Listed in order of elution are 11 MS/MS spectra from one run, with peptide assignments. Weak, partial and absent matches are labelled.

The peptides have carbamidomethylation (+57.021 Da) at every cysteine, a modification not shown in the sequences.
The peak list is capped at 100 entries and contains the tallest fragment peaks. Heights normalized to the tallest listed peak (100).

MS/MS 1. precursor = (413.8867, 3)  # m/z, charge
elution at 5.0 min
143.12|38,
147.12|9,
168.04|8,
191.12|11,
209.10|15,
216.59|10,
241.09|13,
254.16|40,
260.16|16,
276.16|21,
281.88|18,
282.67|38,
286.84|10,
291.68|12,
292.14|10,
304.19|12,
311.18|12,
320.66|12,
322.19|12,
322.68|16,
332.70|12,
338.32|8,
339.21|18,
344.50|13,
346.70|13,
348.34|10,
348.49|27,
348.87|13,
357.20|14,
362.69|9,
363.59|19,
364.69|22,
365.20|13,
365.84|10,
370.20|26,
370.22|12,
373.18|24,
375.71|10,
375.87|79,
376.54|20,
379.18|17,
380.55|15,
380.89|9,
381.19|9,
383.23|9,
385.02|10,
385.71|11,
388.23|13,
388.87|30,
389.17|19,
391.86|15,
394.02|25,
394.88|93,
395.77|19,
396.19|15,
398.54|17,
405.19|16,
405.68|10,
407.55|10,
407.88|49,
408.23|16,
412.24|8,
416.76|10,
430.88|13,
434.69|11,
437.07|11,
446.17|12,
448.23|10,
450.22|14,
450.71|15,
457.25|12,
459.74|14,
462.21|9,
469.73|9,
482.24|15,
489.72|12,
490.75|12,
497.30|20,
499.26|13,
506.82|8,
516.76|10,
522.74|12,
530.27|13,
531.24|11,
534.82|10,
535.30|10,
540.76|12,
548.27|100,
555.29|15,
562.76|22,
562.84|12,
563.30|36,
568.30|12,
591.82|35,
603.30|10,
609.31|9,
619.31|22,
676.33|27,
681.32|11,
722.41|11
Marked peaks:
mz,ion
276.16,y2+
548.27,y5+
619.31,y6+
676.33,y7+
459.74,y8++
209.10,b2+
322.19,b3+
282.67,b4++
311.18,b5++
346.70,b6++
531.24,y5-NH3+
407.88,precursor-H2O+++
Possible peptides:
- HALK[GG]GAGTNEK (99%)
Chemical formula: C51H86N18O18 | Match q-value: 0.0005 | Species: Homo sapiens | Measured neutral mass: 1238.638 Da

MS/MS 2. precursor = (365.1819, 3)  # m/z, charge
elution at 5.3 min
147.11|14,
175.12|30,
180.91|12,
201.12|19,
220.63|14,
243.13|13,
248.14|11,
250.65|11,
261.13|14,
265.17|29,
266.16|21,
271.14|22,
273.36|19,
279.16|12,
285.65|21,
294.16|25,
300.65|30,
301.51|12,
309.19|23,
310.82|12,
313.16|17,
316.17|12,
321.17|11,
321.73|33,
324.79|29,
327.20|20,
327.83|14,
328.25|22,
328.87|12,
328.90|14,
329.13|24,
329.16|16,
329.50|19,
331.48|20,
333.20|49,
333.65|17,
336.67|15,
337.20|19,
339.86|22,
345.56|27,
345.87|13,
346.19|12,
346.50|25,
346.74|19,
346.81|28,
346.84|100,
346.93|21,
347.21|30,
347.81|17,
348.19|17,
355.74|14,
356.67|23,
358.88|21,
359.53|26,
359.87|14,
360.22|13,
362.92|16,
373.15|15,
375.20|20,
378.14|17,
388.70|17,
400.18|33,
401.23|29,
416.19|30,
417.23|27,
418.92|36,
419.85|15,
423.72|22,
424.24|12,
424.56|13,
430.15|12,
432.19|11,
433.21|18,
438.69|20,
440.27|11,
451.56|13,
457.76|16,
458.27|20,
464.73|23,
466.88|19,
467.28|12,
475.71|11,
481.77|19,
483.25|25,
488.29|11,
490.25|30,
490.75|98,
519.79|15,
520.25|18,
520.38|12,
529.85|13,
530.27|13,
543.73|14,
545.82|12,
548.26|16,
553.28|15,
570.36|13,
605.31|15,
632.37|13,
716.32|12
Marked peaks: nothing assigned
Possible peptides: unknown
Measured neutral mass: 1092.524 Da

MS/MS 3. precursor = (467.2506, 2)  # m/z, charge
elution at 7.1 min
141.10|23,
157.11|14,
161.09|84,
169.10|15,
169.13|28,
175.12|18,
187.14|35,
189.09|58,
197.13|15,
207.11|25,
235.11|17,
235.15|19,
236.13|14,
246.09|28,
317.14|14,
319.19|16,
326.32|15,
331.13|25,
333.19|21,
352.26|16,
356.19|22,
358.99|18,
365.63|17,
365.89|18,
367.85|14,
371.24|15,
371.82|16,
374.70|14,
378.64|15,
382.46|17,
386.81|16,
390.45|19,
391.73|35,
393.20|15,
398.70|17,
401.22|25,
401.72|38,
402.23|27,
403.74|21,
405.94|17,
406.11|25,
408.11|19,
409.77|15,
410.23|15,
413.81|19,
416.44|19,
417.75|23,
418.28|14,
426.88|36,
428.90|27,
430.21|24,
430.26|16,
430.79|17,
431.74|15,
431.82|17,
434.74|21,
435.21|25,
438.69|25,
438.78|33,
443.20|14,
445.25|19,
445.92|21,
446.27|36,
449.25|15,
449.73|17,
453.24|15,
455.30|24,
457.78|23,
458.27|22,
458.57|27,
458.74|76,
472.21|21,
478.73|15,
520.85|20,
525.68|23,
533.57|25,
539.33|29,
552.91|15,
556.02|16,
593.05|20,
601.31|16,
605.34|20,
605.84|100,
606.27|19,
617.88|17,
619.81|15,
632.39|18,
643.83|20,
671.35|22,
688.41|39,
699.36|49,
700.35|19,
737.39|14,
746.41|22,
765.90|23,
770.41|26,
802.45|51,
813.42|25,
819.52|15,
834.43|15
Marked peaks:
mz,ion
175.12,y1+
333.19,y3+
446.27,y4+
688.41,y5+
802.45,y6+
246.09,b2+
601.31,b4+
157.11,y1-H2O+
458.74,precursor-NH3++
Possible peptides:
- MNK[GG]LGTR (90%)
Chemical formula: C37H68N14O12S | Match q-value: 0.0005 | Species: Homo sapiens | Measured neutral mass: 932.487 Da

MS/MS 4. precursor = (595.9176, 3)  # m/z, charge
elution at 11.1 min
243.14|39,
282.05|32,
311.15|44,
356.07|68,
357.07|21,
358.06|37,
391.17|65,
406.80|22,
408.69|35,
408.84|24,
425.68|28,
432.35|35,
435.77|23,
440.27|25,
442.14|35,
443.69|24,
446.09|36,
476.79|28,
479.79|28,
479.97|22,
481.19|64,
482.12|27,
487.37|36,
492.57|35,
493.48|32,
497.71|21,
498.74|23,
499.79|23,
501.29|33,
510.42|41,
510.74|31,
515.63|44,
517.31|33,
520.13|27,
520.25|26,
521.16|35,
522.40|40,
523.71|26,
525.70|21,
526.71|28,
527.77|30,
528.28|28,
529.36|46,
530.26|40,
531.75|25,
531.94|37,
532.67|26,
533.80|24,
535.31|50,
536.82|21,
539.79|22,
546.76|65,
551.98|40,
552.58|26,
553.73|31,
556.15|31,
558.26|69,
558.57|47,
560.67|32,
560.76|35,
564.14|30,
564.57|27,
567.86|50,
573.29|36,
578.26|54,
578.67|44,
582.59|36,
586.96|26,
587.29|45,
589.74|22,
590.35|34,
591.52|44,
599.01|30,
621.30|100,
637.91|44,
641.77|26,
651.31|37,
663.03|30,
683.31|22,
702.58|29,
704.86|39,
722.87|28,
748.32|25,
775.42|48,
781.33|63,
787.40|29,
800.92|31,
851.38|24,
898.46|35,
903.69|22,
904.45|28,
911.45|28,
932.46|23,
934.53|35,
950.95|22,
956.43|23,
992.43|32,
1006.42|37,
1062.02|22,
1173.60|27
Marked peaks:
mz,ion
621.30,y5+
311.15,y5++
781.33,y6+
391.17,y6++
Possible peptides:
- VK[GG]MDCQECPEGYR (90%)
Chemical formula: C71H112N22O26S3 | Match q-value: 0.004 | Species: Homo sapiens | Measured neutral mass: 1784.731 Da

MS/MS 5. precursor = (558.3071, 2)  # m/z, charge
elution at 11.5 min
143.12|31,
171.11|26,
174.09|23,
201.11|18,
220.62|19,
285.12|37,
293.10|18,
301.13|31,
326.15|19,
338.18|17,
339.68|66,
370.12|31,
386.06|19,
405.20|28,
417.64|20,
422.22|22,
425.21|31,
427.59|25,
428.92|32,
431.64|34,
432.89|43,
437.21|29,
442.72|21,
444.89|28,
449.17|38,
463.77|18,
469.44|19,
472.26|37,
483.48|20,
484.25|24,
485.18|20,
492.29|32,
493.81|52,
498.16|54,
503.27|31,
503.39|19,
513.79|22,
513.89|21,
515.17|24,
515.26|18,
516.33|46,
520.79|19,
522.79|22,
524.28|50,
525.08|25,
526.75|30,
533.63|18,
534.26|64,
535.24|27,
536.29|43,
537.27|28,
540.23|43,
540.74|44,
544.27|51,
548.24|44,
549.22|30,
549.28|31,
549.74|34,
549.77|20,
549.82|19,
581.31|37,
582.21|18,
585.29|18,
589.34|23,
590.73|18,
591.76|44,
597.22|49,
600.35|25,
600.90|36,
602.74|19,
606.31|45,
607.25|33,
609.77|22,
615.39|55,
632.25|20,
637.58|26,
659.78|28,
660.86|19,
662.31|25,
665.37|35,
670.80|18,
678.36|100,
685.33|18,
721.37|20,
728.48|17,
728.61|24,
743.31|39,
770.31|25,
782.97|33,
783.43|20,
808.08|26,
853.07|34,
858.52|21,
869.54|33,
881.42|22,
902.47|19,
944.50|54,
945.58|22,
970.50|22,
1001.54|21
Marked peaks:
mz,ion
516.33,y3+
615.39,y4+
728.48,y5+
370.12,b3-H2O+
Possible peptides:
- EEELVK[GG]VR (90%)
Chemical formula: C47H82N14O17 | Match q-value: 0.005 | Species: Homo sapiens | Measured neutral mass: 1114.600 Da

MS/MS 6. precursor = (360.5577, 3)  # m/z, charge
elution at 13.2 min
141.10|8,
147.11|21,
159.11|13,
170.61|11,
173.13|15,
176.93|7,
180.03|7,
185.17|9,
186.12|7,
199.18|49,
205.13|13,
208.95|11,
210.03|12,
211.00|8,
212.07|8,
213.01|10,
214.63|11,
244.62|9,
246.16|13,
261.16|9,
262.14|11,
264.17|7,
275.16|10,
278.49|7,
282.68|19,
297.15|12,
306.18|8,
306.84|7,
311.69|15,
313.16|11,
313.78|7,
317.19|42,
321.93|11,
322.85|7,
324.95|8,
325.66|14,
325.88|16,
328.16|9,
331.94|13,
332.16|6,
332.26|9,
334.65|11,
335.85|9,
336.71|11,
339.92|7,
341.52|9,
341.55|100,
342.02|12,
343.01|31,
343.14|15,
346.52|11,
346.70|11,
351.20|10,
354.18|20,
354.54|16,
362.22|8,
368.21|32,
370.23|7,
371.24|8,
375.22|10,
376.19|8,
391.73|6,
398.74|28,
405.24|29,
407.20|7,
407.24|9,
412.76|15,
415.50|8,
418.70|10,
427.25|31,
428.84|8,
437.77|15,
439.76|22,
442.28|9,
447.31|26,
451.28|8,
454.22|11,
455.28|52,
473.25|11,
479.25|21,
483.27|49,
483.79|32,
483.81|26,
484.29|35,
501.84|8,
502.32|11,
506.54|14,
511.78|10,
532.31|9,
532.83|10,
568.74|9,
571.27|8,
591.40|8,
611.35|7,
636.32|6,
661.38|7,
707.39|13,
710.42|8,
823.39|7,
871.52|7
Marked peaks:
mz,ion
147.11,y1+
262.14,y2+
375.22,y3+
611.35,y5+
306.18,y5++
427.25,y6++
483.79,y7++
199.18,a2+
484.29,y7++ isotope
Possible peptides:
- LIK[GG]VHLDK (90%)
Chemical formula: C49H86N14O13 | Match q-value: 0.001 | Species: Homo sapiens | Measured neutral mass: 1078.651 Da

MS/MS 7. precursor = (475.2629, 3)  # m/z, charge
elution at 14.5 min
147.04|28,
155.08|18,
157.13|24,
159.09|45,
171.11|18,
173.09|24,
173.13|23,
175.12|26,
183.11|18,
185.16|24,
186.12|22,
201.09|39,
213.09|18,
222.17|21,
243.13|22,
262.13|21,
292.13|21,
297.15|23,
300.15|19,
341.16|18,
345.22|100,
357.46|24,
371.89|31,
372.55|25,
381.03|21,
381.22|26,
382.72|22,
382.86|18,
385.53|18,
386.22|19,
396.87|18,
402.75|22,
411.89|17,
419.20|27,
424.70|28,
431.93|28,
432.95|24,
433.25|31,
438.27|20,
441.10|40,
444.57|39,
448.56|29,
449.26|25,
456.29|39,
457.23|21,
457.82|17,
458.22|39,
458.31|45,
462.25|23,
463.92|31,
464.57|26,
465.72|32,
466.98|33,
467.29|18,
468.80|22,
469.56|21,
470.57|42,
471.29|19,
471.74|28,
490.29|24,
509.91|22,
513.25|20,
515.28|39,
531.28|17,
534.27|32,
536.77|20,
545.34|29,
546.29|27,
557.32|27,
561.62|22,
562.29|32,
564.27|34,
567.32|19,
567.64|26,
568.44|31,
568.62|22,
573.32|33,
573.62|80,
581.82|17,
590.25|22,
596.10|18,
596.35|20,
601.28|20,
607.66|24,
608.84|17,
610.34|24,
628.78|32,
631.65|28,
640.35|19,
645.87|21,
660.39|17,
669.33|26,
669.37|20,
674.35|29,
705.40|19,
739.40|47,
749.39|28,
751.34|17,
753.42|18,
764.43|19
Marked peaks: nothing assigned
Possible peptides: no peptide assigned
Measured neutral mass: 1422.767 Da

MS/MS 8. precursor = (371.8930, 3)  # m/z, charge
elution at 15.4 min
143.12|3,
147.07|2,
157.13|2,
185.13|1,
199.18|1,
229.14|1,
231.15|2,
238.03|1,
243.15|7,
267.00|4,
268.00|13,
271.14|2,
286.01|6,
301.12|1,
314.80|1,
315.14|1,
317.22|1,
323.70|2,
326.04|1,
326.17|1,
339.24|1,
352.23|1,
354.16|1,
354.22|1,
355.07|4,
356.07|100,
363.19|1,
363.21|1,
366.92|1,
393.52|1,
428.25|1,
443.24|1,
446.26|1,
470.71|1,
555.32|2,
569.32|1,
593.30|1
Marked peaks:
mz,ion
317.22,y3+
446.26,y4+
555.32,b4+
428.25,y4-H2O+
Possible peptides:
- AK[GG]LQIELGK (90%)
Chemical formula: C49H88N14O15 | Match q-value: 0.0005 | Species: Homo sapiens | Measured neutral mass: 1112.657 Da

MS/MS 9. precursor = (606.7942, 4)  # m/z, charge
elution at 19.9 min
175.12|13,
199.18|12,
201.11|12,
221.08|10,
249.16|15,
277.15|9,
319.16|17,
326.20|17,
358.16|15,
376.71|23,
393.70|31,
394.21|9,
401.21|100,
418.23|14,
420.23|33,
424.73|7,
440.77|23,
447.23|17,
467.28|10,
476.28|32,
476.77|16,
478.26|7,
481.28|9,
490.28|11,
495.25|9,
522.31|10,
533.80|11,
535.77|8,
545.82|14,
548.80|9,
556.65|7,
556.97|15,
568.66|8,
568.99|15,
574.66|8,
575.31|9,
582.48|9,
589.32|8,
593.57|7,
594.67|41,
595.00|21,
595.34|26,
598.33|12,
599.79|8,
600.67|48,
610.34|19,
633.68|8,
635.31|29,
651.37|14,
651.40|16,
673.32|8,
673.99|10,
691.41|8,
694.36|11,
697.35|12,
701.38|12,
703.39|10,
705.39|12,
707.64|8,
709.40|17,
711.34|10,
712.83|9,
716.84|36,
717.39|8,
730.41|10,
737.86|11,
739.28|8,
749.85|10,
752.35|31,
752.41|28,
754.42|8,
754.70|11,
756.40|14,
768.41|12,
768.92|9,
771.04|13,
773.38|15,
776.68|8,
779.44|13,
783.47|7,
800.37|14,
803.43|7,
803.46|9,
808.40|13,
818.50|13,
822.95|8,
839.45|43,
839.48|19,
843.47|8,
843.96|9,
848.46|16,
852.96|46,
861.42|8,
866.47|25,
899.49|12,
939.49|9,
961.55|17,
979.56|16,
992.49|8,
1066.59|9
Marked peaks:
mz,ion
319.16,y3+
418.23,y4+
730.41,y7+
599.79,y11++
635.31,y12++
716.84,y13++
752.35,y14++
277.15,b2+
992.49,b7+
712.83,b11-H2O++
249.16,a2+
Possible peptides:
- YLEK[GG]CIAYAESHDQALVGDK (90%)
Chemical formula: C105H162N28O36S | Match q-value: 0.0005 | Species: Homo sapiens | Measured neutral mass: 2423.148 Da

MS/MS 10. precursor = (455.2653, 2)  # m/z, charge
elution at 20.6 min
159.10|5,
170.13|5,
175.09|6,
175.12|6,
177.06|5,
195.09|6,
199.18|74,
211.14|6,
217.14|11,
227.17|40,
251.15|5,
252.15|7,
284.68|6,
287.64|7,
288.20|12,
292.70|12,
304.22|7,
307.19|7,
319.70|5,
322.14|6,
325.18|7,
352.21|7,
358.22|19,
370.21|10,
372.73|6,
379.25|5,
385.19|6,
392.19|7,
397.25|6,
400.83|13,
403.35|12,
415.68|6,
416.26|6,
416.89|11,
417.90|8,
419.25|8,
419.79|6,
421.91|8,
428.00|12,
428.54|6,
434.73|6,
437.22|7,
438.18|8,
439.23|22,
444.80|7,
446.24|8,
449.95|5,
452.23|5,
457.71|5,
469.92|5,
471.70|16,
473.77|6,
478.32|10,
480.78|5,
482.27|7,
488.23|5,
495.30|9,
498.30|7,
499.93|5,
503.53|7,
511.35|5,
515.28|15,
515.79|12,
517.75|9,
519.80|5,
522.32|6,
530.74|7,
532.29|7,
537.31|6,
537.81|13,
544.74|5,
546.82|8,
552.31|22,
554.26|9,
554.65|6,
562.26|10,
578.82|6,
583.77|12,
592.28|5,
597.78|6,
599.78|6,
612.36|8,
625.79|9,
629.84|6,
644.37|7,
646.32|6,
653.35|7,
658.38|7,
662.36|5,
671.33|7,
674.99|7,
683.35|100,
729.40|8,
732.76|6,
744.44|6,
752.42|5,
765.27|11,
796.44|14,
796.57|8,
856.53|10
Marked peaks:
mz,ion
175.12,y1+
439.23,y3+
552.31,y4+
683.35,y5+
796.44,y6+
227.17,b2+
358.22,b3+
199.18,a2+
Possible peptides:
- LLMLYTR (65%)
Measured neutral mass: 908.516 Da

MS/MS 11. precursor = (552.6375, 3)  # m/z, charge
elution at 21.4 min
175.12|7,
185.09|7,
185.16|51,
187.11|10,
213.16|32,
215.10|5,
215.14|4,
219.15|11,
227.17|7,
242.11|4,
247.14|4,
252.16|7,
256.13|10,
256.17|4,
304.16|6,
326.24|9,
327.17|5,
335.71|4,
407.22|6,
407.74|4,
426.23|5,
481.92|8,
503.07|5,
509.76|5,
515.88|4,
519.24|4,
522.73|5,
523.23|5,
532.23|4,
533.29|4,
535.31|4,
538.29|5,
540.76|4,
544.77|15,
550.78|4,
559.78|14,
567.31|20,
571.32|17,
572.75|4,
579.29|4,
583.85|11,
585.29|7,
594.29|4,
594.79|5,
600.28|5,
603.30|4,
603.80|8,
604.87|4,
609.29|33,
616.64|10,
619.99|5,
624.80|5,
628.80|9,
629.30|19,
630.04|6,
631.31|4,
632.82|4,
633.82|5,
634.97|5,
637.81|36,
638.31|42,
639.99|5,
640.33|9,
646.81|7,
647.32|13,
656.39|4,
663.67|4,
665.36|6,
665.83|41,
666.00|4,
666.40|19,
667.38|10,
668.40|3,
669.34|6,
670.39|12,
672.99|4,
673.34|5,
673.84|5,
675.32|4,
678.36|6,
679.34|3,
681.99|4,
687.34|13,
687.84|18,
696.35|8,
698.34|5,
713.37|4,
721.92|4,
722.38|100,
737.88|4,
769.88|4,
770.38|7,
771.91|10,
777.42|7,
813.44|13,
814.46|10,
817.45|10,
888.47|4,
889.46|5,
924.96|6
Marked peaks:
mz,ion
175.12,y1+
304.16,y2+
544.77,y9++
609.29,y10++
665.83,y11++
722.38,y12++
481.92,y12+++
771.91,y13++
213.16,b2+
326.24,b3+
600.28,y10-H2O++
713.37,y12-H2O++
185.16,a2+
Possible peptides:
- LVILEGELERAEER (95%)
Chemical formula: C71H122N20O25 | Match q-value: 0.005 | Species: Homo sapiens | Measured neutral mass: 1654.891 Da

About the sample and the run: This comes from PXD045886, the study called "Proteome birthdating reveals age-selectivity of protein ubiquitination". The specimen is from Homo sapiens. Sample conditions: treatment: vehicle (DMSO). Digestion enzyme: trypsin. Spectra from Orbitrap Fusion Lumos, fragmentation method HCD.